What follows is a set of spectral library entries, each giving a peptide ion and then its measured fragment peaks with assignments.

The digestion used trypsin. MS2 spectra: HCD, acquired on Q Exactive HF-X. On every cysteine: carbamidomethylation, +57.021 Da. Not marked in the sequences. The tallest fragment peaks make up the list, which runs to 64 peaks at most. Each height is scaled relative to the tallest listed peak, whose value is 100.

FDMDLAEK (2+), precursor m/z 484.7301
• (110.073 54)
• (120.083 99) [F immonium]
• (129.104 16) [y1-H2O+]
• (130.067 11)
• (130.088 14) [y1-NH3+]
• (132.083 33)
• (141.104 8)
• (143.120 11)
• (147.115 24) [y1+]
• (159.094 65)
• (159.115 8)
• (170.062 96)
• (173.131 8)
• (175.122 21)
• (185.131 8)
• (187.089 13)
• (187.110 14)
• (199.183 25)
• (200.144 21)
• (201.126 20)
• (209.143 12)
• (213.090 17)
• (217.100 14)
• (227.157 11)
• (235.110 18) [a2+]
• (237.137 13)
• (242.153 24)
• (253.096 20)
• (255.153 33)
• (260.201 13)
• (263.106 14) [b2+]
• (272.179 51)
• (276.159 9) [y2+]
• (324.665 13)
• (331.239 15)
• (347.196 11) [y3+]
• (348.169 9)
• (366.182 30)
• (423.204 19)
• (432.228 9)
• (441.212 17)
• (460.281 10) [y4+]
• (463.234 45)
• (465.254 8)
• (479.264 8)
• (501.346 51)
• (520.748 24)
• (536.291 24)
• (554.300 16)
• (560.286 55)
• (568.284 9)
• (575.311 11) [y5+]
• (577.291 27)
• (620.327 13)
• (633.834 23)
• (648.320 11)
• (671.322 10)
• (687.449 9)
• (689.330 100) [y6-NH3+]
• (706.353 23) [y6+]
• (744.434 23)
• (788.400 50)
• (821.380 23) [y7+]
• (925.461 9)
Reliability: 0.99

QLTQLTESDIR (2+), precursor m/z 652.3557
• (101.073 17) [a1+]
• (104.055 7)
• (110.073 10)
• (129.104 32)
• (130.088 7)
• (136.078 13)
• (141.104 9)
• (143.120 17)
• (147.115 24)
• (169.100 18)
• (169.136 13)
• (171.115 17)
• (171.151 7)
• (175.121 19) [y1+]
• (187.074 8)
• (196.147 14)
• (197.131 33)
• (212.106 12) [TQ-H2O internal]
• (214.158 52) [a2+]
• (224.143 16) [b2-H2O+]
• (225.126 10) [b2-NH3+]
• (226.122 15)
• (230.117 28) [TQ internal]
• (242.153 28) [b2+]
• (261.093 7)
• (268.169 10)
• (288.207 100) [y2+]
• (297.160 12)
• (308.164 8)
• (325.191 19) [b3-H2O+]
• (326.175 16) [b3-NH3+]
• (343.203 18) [b3+]
• (357.254 95)
• (369.229 7)
• (373.214 8)
• (379.242 7)
• (399.211 7)
• (436.224 13)
• (454.237 15) [b4-NH3+]
• (490.269 16) [y4+]
• (507.296 10)
• (525.347 64)
• (553.778 17)
• (599.360 7)
• (619.313 20) [y5+]
• (634.342 14)
• (635.330 8)
• (643.350 55) [p-H2O++]
• (720.361 72) [y6+]
• (773.440 13)
• (793.397 11)
• (816.358 9)
• (831.456 16)
• (832.459 21)
• (833.448 46) [y7+]
• (872.515 7)
• (906.482 12)
• (944.480 10) [y8-NH3+]
• (961.507 22) [y8+]
• (986.470 9)
• (998.491 17) [b9-H2O+]
• (1001.539 7)
• (1037.527 15)
• (1062.557 64) [y9+]
Reliability: 0.99

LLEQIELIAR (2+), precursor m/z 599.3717
• (101.073 5) [Q immonium]
• (102.057 4) [E immonium]
• (104.055 3)
• (107.948 3)
• (120.083 5)
• (129.068 5)
• (129.104 3)
• (136.078 9)
• (147.078 3)
• (147.115 4)
• (175.121 13) [y1+]
• (197.131 5)
• (199.183 100) [a2+]
• (214.158 6) [QI-CO internal]
• (215.142 7) [LE-CO internal]
• (224.143 3)
• (227.178 54) [b2+]
• (240.101 13) [EQ-H2O internal]
• (242.153 4) [QI internal]
• (243.137 14) [LE internal]
• (246.159 21) [y2+]
• (249.162 4)
• (258.112 12) [EQ internal]
• (272.175 9)
• (325.191 4)
• (338.212 3) [b3-H2O+]
• (353.186 8) [LEQ-H2O internal]
• (356.223 11) [b3+]
• (359.245 16) [y3+]
• (371.197 11) [LEQ internal]
• (373.249 4)
• (412.759 8) [y7-H2O++]
• (447.263 6)
• (467.255 3) [b4-NH3+]
• (472.330 26) [y4+]
• (477.776 3) [y8-NH3++]
• (482.229 5)
• (484.283 11) [b4+]
• (545.289 3)
• (546.337 4)
• (583.369 3) [y5-H2O+]
• (595.318 4)
• (601.375 58) [y5+]
• (605.312 5)
• (645.402 3)
• (658.377 7)
• (706.364 5)
• (714.460 46) [y6+]
• (743.454 8)
• (760.429 6)
• (805.432 7)
• (806.448 4)
• (823.438 4)
• (824.514 5) [y7-H2O+]
• (825.492 7) [y7-NH3+]
• (842.519 46) [y7+]
• (920.494 4)
• (936.533 4)
• (953.568 8)
• (954.554 5)
• (955.604 4)
• (956.585 3)
• (971.564 83) [y8+]
• (1084.649 9) [y9+]
Reliability: 0.99